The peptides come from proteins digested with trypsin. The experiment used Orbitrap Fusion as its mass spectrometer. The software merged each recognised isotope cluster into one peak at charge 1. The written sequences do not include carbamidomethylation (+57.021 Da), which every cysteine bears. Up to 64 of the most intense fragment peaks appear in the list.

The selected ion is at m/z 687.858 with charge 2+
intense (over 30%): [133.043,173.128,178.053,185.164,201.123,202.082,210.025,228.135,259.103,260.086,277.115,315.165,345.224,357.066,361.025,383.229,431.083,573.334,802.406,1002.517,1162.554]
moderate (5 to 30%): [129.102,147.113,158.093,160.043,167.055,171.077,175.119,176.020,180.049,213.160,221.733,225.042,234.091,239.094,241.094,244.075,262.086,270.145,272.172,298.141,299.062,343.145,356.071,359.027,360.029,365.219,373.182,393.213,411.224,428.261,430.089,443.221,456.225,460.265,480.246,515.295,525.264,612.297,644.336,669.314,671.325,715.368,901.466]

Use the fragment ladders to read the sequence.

Precursor neutral mass is 1373.701 Da (m/z 687.858, charge state 2+).

y ions in order from the C-terminus, measured from water plus a proton (19.018):
y1 175.119: +156.101 = R
y2 272.172: +97.053 = P
y? 428.261: +156.089 = a gap consistent with R, or G + V
y? 515.295: +87.034 = S
y? 644.336: +129.041 = E
y? 715.368: +71.032 = A
y? 802.406: +87.038 = S
y? 901.466: +99.060 = V
y? 1002.517: +101.051 = T
y? 1162.554: +160.037 = C(+57.02)
From the last y ion up to MH+: 212.15 = a gap consistent with L/I + V

Result: [gap 212.15]CTVSAES[gap 156.089]PR, incomplete where a mass is shown.

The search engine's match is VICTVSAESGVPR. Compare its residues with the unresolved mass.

212.15 Da is VI, whose residues add up to 212.152.
156.089 Da is GV, whose residues add up to 156.090.
The peptide's calculated mass is 1373.697 Da.

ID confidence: very strong, 99%
Labelled peaks: {"imm C(cam)": 133.043, "y1-NH3": 158.093, "y1": 175.119, "a2": 185.164, "b2": 213.160, "y2": 272.172, "y4": 428.261, "b4-H2O": 456.225, "y5": 515.295, "y6": 644.336, "y7": 715.368, "y8": 802.406, "y9": 901.466, "y10": 1002.517, "y11": 1162.554}